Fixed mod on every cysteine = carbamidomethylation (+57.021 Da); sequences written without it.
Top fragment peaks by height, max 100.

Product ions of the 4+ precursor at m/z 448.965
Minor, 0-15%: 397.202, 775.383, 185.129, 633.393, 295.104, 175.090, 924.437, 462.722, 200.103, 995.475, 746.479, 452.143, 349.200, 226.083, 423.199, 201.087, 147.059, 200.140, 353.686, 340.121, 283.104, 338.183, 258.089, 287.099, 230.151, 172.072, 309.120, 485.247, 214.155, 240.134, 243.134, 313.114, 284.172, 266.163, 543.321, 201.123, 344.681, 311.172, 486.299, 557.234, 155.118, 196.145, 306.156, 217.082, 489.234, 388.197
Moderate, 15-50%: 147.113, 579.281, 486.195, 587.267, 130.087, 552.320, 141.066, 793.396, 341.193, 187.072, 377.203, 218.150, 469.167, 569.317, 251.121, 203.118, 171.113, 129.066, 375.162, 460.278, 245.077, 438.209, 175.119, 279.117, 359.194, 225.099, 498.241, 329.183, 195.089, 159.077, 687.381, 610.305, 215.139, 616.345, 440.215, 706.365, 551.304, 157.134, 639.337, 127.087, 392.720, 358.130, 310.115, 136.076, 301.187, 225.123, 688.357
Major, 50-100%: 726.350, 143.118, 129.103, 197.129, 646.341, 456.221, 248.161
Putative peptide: ADGNQAQLAMSHLN[+0.9840]GHK
Confidence in the match: 99%
Modifications: deamidation on N14
Calculated monoisotopic mass: 1791.8322 Da
Matched intensity: 31%
Backbone bonds with an ion: 12 of 16
Protein match: Polypyrimidine tract-binding protein 1 (PTBP1, P26599)
Protein positions: 408-424
Observed mass: 1791.831 Da
Ions assigned: 147.113 y_1 | 284.172 y_2 | 341.193 y_3 | 456.221 y_4 | 706.365 y_6 | 353.686 y_6 2+ | 793.396 y_7 | 397.202 y_7 2+ | 924.437 y_8 | 462.722 y_8 2+ | 995.475 y_9 | 498.241 y_9 2+ | 775.383 y_14 2+ | 187.072 b_2 | 486.195 b_5 | 557.234 b_6 | 129.103 y_1-H2O | 130.087 y_1-NH3 | 266.163 y_2-H2O | 438.209 y_4-H2O | 388.197 y_7-H2O 2+ | 489.234 y_9-H2O 2+ | 610.305 y_11-NH3 2+ | 226.083 b_3-H2O | 469.167 b_5-NH3 | 159.077 a_2 | 287.099 internal DGN | 310.115 internal N[+0.9840]GH | 338.183 internal SHL | 423.199 internal HLN[+0.9840]G

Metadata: Taxonomy: Homo sapiens. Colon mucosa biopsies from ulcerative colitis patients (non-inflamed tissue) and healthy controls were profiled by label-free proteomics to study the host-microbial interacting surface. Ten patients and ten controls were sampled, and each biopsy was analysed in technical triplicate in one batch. Sample conditions: material: colon mucosa biopsy (sigmoid); clinical group: ulcerative colitis (non-inflamed tissue); method: nanoLC C18, Q Exactive Plus, positive DDA, label-free. MS2 fragmentation method: HCD.